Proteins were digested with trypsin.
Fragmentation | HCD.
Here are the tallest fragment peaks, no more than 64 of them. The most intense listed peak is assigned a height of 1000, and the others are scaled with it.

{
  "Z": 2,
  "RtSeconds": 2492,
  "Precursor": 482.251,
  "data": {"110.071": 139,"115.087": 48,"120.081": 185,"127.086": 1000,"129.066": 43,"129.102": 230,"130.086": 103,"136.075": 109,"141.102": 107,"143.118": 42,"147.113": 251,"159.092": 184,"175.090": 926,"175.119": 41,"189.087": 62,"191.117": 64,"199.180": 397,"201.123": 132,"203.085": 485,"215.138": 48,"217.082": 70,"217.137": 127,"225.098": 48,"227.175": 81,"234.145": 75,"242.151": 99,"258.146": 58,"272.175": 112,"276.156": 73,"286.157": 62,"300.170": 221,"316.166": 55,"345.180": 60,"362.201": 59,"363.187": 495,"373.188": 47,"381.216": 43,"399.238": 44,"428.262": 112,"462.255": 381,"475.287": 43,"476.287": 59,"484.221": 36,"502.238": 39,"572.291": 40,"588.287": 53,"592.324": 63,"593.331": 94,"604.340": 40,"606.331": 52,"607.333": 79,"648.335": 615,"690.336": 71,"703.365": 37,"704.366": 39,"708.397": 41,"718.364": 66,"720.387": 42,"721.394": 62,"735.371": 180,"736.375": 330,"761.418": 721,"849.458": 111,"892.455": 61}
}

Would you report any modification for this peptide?
The answer is no.

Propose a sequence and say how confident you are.
1. AMLWVSEK	99%

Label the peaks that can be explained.
y1-H2O = 129.102; y1-NH3 = 130.086; y1 = 147.113; imm W = 159.092; a2 = 175.090; SE-CO internal = 189.087; b2 = 203.085; SE internal = 217.082; y2-H2O = 258.146; LW-CO internal = 272.175; y2 = 276.156; WV internal = 286.157; LW internal = 300.170; b3 = 316.166; y3-H2O = 345.180; y3 = 363.187; WVS internal = 373.188; y6++ = 381.216; LWV internal = 399.238; y4 = 462.255; y5 = 648.335; y6 = 761.418; y7 = 892.455